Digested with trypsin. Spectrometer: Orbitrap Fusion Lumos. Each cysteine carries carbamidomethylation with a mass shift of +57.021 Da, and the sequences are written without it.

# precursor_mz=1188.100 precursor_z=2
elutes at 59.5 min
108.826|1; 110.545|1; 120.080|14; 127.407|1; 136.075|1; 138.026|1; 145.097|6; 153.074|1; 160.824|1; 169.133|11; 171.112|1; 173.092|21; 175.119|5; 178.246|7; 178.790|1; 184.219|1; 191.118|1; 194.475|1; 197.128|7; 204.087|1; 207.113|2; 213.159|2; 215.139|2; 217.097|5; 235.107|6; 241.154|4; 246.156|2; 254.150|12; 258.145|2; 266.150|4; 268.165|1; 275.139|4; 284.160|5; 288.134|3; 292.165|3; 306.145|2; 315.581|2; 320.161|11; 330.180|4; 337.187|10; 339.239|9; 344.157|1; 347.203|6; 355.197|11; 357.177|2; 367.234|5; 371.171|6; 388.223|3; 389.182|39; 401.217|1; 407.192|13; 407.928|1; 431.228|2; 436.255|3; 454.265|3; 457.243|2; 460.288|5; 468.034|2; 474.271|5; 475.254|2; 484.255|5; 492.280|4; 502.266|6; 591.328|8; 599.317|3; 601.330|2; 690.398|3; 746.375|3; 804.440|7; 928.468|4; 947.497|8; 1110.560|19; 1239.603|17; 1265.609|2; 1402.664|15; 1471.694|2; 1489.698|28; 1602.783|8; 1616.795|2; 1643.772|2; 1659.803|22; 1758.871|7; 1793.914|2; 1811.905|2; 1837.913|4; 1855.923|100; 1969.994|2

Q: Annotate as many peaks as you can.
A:
ion	m/z
y1 +R	175.12
y2 +A	246.16
y3 +T	347.20
y4 +L	460.29
y5 +M	591.33
y6 +V	690.40
y7 +N	804.44
y8 +E[Methyl]	947.50
y9 +Y	1110.56
y10 +E	1239.60
y11 +Y	1402.66
y12 +S	1489.70
y13 +I	1602.78
y14 +G	1659.80
y15 +V	1758.87
y16 +P	1855.92
y16^2	928.47
b2 +TA	173.09
b3 +F	320.16
b4 +S	407.19
y3-NH3	330.18
y12-H2O	1471.69
y16-H2O	1837.91
b4-H2O	389.18
b5-H2O	502.27
b6-H2O	599.32
a2	145.10
a3	292.17
int. PV-CO	169.13
int. GI	171.11
int. PV	197.13
int. FS-CO	207.11
int. LT	215.14
int. FS-H2O	217.10
int. FS	235.11
int. PVG	254.15
int. GIS	258.15
int. AFS-H2O	288.13
int. AFS	306.15
int. E[Methyl]NV	357.18
int. IPVG	367.23
int. PVGIS	454.27
immonium F	120.08
immonium Y	136.08

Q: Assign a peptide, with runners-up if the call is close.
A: TAFSIPVGISYEYE[Methyl]NVMLTAR
Conf.: good, 90%

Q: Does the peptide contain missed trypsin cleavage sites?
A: No.

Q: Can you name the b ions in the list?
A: b2, b3 and b4.